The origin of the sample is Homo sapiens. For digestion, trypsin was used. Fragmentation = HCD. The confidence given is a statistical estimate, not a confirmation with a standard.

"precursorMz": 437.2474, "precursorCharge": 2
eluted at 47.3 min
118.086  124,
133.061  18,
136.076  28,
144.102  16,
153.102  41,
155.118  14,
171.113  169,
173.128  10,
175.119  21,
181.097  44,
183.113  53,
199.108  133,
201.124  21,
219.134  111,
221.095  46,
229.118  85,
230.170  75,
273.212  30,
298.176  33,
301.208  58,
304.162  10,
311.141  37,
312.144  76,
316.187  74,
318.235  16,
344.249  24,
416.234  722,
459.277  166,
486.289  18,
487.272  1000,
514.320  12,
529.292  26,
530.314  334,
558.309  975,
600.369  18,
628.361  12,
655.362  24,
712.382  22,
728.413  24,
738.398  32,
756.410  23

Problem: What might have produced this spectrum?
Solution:
* [TMT6plex]-ADAAPTV (99%)

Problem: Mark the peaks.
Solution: {"y1": 118.086, "internal PT-CO": 171.113, "internal PT-H2O": 181.097, "internal PT": 199.108, "y2-H2O": 201.124, "y2": 219.134, "intact tag": 230.170, "a1": 273.212, "y3-H2O": 298.176, "b1": 301.208, "y3": 316.187, "b2": 416.234, "a3": 459.277, "b3": 487.272, "a4": 530.314, "b4": 558.309, "b5": 655.362, "a6": 728.413, "b6-H2O": 738.398, "b6": 756.410}